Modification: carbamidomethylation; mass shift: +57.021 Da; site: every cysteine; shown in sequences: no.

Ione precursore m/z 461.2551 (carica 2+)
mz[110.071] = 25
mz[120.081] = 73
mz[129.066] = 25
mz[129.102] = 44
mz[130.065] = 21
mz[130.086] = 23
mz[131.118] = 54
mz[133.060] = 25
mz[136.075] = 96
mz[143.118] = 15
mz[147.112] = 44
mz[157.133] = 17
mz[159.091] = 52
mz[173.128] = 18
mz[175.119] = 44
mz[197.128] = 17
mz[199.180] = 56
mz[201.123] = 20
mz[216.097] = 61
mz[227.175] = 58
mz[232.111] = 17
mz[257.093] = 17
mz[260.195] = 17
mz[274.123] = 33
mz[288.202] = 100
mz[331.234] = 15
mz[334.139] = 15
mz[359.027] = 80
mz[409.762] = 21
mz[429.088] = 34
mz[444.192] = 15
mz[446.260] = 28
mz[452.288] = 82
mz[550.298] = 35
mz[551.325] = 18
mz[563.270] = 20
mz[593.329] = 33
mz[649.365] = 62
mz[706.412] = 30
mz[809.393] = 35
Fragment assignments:
147.112  y1
260.195  y2
331.234  y3
446.260  y4
593.329  y5
706.412  y6
216.097  b2
129.102  y1-H2O
130.086  y1-NH3
334.139  internal FDA
120.081  immonium F
Match: TNLFDALK
Confidence: 99%
Molecular formula: C42H68N10O13; Error: -1.2 ppm; Matched intensity: 26%; Neutral mass: 920.496 Da; Termini: one end was not made by the enzyme; Order not fixed by the main ion series: T1-N2

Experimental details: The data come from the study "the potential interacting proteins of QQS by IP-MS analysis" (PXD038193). The sample was taken from Arabidopsis thaliana. Conditions of this sample: material: anthers; time: flower stage 12-15; genotype: QQS overexpression (35S:QQS-Flag); extract: anti-FLAG immunoprecipitation. enzyme=trypsin. The mass spectrometer used was LTQ, with HCD as the fragmentation method.